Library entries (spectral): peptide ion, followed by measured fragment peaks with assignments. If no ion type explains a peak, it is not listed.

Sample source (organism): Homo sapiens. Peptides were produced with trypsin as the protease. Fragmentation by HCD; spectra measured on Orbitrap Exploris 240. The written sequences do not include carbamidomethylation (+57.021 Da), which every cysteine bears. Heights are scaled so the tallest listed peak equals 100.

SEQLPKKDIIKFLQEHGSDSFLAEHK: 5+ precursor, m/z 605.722
1132.10  5 b20-18^2+, 926.49  5 b8
872.92  7 y15^2+, 856.46  5 y22^3+
810.09  5 b21^3+, 799.38  4 y14^2+
761.40  30 b20^3+ iso1, 761.07  19 b20^3+
744.40  5 y6, 732.05  19 b19^3+
640.88  8 b11^2+, 597.33  36 y5
582.36  4 PKKDI internal, 484.25  66 y4
466.24  5 y4-18, 458.22  6 b4
413.21  9 y3, 395.20  9 y3-18
345.14  24 b3, 338.15  13 AEH internal
299.17  10 y5^2+, 284.17  31 y2
267.11  10 EH internal, 266.16  15 y2-18
249.10  6 EH-18 internal, 242.63  6 y4^2+
226.15  10 PK internal, 217.08  22 b2
189.09  26 a2, 147.11  8 y1
130.09  6 y1-17, 129.10  42 y1-18
120.08  100 immonium F, 110.07  36 immonium H
102.06  5 immonium E, 101.07  21 immonium Q
Confidence in the match: 99%

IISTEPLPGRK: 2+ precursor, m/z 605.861
984.55  60 y9, 897.51  12 y8
796.46  13 y7, 667.42  100 y6
526.28  5 b5-18, 457.29  23 y4
440.26  8 y4-17, 334.22  7 y6^2+
318.13  6 STE internal, 314.21  12 b3
300.12  10 STE-18 internal, 227.18  33 b2
211.14  7 PL internal, 201.12  7 IS internal
199.18  74 a2, 173.13  9 IS-28 internal
155.08  10 PG internal, 147.11  12 y1
130.09  5 y1-17, 129.10  33 y1-18
112.09  5 immonium R-17, 102.06  12 immonium E
Confidence in the match: 99%

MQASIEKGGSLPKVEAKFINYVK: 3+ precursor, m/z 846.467
1435.81  15 y12, 1210.69  17 y10
1140.15  36 y21^2+ iso1, 1139.65  23 y21^2+
1111.60  14 y9, 1102.55  11 b11
1060.59  13 y19^2+, 1004.56  26 y18^2+ iso1
1004.07  17 y18^2+, 982.58  18 y8
939.54  16 y17^2+, 911.52  12 y7
875.51  20 y16^2+, 840.78  10 p-17^3+
783.44  19 y6, 718.42  20 y12^2+
523.28  16 y4, 418.18  12 b4
400.16  14 b4-18, 331.14  28 b3
260.11  69 b2, 246.18  10 y2
243.08  16 b2-17, 226.15  28 PK internal
201.12  14 SI internal, 200.10  9 QA internal
173.13  27 SI-28 internal, 147.11  29 y1
136.08  35 immonium Y, 130.09  20 y1-17
129.10  100 y1-18, 120.08  22 immonium F
104.05  53 immonium M, 102.06  14 immonium E
101.07  9 immonium Q
Confidence in the match: 99%

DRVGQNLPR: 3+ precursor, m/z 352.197
670.32  31 b6, 653.30  13 b6-17
556.28  19 b5, 499.29  19 y4
482.27  14 y4-17, 428.22  18 b4
385.26  11 y3, 371.20  14 b3
272.17  100 y2, 272.14  30 b2
255.15  17 y2-17, 255.11  22 b2-17
175.12  98 y1, 158.09  17 y1-17
112.09  11 immonium R-17, 101.07  15 immonium Q
Confidence in the match: 99%

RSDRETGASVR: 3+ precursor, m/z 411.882
719.36  15 y7, 627.28  16 b5-17
590.32  36 y6, 539.27  32 y10^2+
498.24  20 b4-17, 489.28  58 y5
480.73  40 b9^2+, 471.72  15 b9-18^2+
438.24  34 y8^2+, 432.26  21 y4
406.21  55 p-17^3+, 405.88  10 p-18^3+
361.22  22 y3, 359.16  23 b3
322.66  12 b5^2+, 258.14  21 b4^2+
244.14  16 b2, 175.12  100 y1
158.09  18 y1-17, 112.09  23 immonium R-17
102.05  26 immonium E
Confidence in the match: 99%

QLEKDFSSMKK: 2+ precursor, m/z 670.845
1177.54  5 b10-17, 1099.53  11 y9
1081.54  4 y9-18, 1048.47  6 b9-18
970.49  8 y8, 842.40  11 y7
727.38  15 y6, 662.34  51 p-17^2+
661.84  36 p-18^2+, 597.80  5 b10^2+
597.29  8 b5-17, 596.31  4 b5-18
588.79  6 b10-18^2+, 580.31  4 y5
550.27  4 y9^2+, 541.27  6 y9-18^2+
493.28  4 y4, 485.75  6 y8^2+
406.24  4 y3, 371.19  4 b3
353.18  4 b3-18, 275.21  14 y2
260.14  4 MK internal, 257.20  4 y2-18
242.15  6 b2, 225.12  3 b2-17
224.14  9 b2-18, 214.15  18 a2
147.11  19 y1, 130.09  17 y1-17
129.10  100 y1-18, 120.08  5 immonium F
104.05  4 immonium M, 102.06  8 immonium E
101.07  5 a1
Confidence in the match: 99%